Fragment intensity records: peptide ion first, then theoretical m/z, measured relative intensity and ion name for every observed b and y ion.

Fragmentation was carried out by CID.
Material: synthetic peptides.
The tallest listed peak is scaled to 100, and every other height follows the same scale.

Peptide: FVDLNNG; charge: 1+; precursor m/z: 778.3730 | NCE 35
247.144 6.0 (b2)
304.125 14.0 (y3)
362.171 42.0 (b3)
417.209 21.0 (y4)
475.255 47.0 (b4)
532.236 42.0 (y5)
589.298 86.0 (b5)
631.305 11.0 (y6)
703.341 100.0 (b6)

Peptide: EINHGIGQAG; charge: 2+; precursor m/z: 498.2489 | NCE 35
147.076 14.8 (y2)
243.134 6.6 (b2)
275.135 4.9 (y3)
276.132 3.3 (b5++)
320.164 3.3 (y7++)
332.156 31.2 (y4)
332.674 4.9 (b6++)
357.177 3.3 (b3)
361.185 8.2 (b7++)
425.214 22.9 (b8++)
433.728 6.6 (y9++)
445.241 8.2 (y5)
460.733 100.0 (b9++)
551.257 3.3 (b5)
639.321 4.9 (y7)
664.341 39.4 (b6)
721.363 13.1 (b7)
753.364 14.8 (y8)
849.421 42.6 (b8)

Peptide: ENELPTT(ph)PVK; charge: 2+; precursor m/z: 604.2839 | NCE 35
244.093 3.0 (b2)
343.234 5.0 (y3)
373.135 6.0 (b3)
486.219 12.0 (b4)
583.272 2.0 (b5)
625.296 19.0 (y5)
722.348 100.0 (y6)
835.432 7.0 (y7)
964.475 2.0 (y8)

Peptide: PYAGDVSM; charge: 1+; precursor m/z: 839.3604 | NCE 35
261.123 8.2 (b2)
332.160 14.1 (b3)
336.159 2.4 (y3)
389.182 17.7 (b4)
504.209 100.0 (b5)
508.207 5.9 (y5)
579.244 24.7 (y6)
603.277 82.4 (b6)
690.309 62.4 (b7)
742.308 4.7 (y7)

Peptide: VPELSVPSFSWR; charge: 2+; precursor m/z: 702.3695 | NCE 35
326.171 4.0 (b3)
439.255 6.0 (b4)
448.230 2.0 (y3)
526.287 9.0 (b5)
595.299 1.0 (y4)
625.356 15.0 (b6)
652.835 31.0 (y11++)
682.331 2.0 (y5)
779.383 100.0 (y6)
878.452 14.0 (y7)
965.484 28.0 (y8)
1078.568 10.0 (y9)
1207.611 8.0 (y10)

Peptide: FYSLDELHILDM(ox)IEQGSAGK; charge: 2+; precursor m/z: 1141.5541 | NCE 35
362.203 3.0 (y4)
398.171 4.0 (b3)
419.225 11.0 (y5)
511.255 3.0 (b4)
547.283 17.0 (y6)
616.322 3.0 (b10++)
626.282 7.0 (b5)
676.326 22.0 (y7)
707.853 1.0 (y13++)
747.353 2.0 (b12++)
755.325 7.0 (b6)
764.395 2.0 (y14++)
789.410 11.0 (y8)
803.895 1.0 (b13++)
828.917 8.0 (y15++)
868.409 14.0 (b7)
886.430 7.0 (y16++)
932.445 3.0 (b15++)
936.445 81.0 (y9)
942.972 6.0 (y17++)
960.956 13.0 (b16++)
986.488 30.0 (y18++)
1004.472 4.0 (b17++)
1005.468 56.0 (b8)
1039.991 5.0 (b18++)
1051.472 52.0 (y10)
1068.020 4.0 (y19++)
1068.501 11.0 (b19++)
1118.552 90.0 (b9)
1164.557 62.0 (y11)
1231.636 50.0 (b10)
1277.641 53.0 (y12)
1346.663 100.0 (b11)
1414.699 73.0 (y13)
1493.698 12.0 (b12)
1527.784 19.0 (y14)
1606.782 19.0 (b13)
1656.826 13.0 (y15)
1735.825 21.0 (b14)
1771.853 5.0 (y16)
1863.883 15.0 (b15)
1884.937 3.0 (y17)
1920.905 5.0 (b16)

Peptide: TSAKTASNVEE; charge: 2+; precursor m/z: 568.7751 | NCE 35
189.087 2.0 (b2)
260.124 5.0 (b3)
277.103 26.0 (y2)
376.171 12.0 (y3)
381.193 3.0 (b8++)
388.219 5.0 (b4)
430.727 36.0 (b9++)
439.217 1.0 (y8++)
474.735 6.0 (y9++)
489.267 11.0 (b5)
490.214 10.0 (y4)
495.249 96.0 (b10++)
518.251 4.0 (y10++)
560.304 83.0 (b6)
577.246 5.0 (y5)
647.336 9.0 (b7)
648.284 6.0 (y6)
749.331 9.0 (y7)
761.379 18.0 (b8)
860.447 100.0 (b9)
877.426 6.0 (y8)
948.463 15.0 (y9)
989.490 65.0 (b10)

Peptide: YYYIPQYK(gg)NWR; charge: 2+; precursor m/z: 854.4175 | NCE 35
327.134 14.0 (b2)
440.725 3.0 (y5++)
475.241 2.0 (y3)
490.197 32.0 (b3)
553.281 21.0 (y7++)
603.281 13.0 (b4)
609.823 6.0 (y8++)
691.354 5.0 (y9++)
717.379 3.0 (y4)
880.442 4.0 (y5)
991.456 1.0 (b7)
1008.501 2.0 (y6)
1105.554 100.0 (y7)
1218.638 5.0 (y8)
1233.594 1.0 (b8)
1381.701 2.0 (y9)

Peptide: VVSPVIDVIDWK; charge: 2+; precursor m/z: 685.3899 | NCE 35
199.144 2.0 (b2)
286.176 9.0 (b3)
333.192 10.0 (y2)
448.219 5.0 (y3)
482.297 1.0 (b5)
542.805 30.0 (y9++)
561.303 4.0 (y4)
586.322 100.0 (y10++)
595.381 3.0 (b6)
635.856 1.0 (y11++)
660.372 2.0 (y5)
775.398 10.0 (y6)
809.477 2.0 (b8)
888.483 7.0 (y7)
922.561 3.0 (b9)
987.551 3.0 (y8)
1037.588 5.0 (b10)
1084.604 32.0 (y9)
1171.636 42.0 (y10)

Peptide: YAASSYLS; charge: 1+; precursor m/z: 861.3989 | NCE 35
393.177 2.0 (b4)
469.229 2.0 (y4)
480.209 4.0 (b5)
556.261 4.0 (y5)
627.298 6.0 (y6)
643.272 25.0 (b6)
756.356 100.0 (b7)

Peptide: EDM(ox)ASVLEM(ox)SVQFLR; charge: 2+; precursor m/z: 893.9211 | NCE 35
288.203 8.0 (y2)
392.112 2.0 (b3)
435.271 32.0 (y3)
463.149 6.0 (b4)
550.181 4.0 (b5)
563.330 54.0 (y4)
649.250 14.0 (b6)
662.398 12.0 (y5)
698.369 10.0 (y12++)
749.430 30.0 (y6)
762.334 56.0 (b7)
771.886 12.0 (y13++)
829.400 38.0 (y14++)
1025.508 60.0 (y8)
1038.412 8.0 (b9)
1125.444 8.0 (b10)
1138.593 100.0 (y9)
1224.512 16.0 (b11)
1237.661 22.0 (y10)
1324.693 26.0 (y11)
1352.571 24.0 (b12)
1395.730 6.0 (y12)
1499.639 14.0 (b13)
1612.723 34.0 (b14)